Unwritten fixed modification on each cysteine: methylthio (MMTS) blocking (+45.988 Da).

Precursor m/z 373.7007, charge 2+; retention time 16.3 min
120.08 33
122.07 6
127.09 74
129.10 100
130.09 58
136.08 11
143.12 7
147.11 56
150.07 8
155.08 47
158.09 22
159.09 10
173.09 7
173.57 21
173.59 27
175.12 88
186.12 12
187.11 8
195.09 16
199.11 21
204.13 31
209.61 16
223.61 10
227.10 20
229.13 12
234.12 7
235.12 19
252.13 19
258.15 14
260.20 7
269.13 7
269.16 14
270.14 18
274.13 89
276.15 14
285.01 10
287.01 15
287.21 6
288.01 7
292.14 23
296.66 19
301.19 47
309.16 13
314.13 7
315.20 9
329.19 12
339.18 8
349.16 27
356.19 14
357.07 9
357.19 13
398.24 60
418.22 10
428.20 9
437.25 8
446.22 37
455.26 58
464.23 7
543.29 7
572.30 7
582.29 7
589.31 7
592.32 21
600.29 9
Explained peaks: y1 +K 147.11, y2 +G 204.13, y3 +P 301.19, y4 +P 398.24, y5 +G 455.26, y6 +H 592.32, y6^2+ 296.66, b2 +GP 155.08, b3 +H 292.14, b4 +G 349.16, b5 +P 446.22, b5^2+ 223.61, b7 +PG 600.29, y1-H2O 129.10, y1-NH3 130.09, y2-H2O 186.12, y2-NH3 187.11, b3-H2O 274.13, b5-H2O 428.20, a2 127.09, a5 418.22, int HG 195.09, int PH 235.12, int GPP 252.13, int GPPG 309.16
Match: GPHGPPGK (prob. 99%)
Theoretical neutral mass: 745.3871 Da
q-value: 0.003
Measured neutral mass: 745.387 Da

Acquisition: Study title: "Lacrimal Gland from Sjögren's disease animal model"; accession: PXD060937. Sample organism: Mus musculus. Sample details: material: lacrimal gland; strain: BALB/c; health: healthy control; time: 38 weeks of age; extract: urea lysate, S-Trap tryptic digest. Proteins were digested with trypsin. The mass spectrometer used was Orbitrap Fusion ETD, with HCD as the fragmentation method.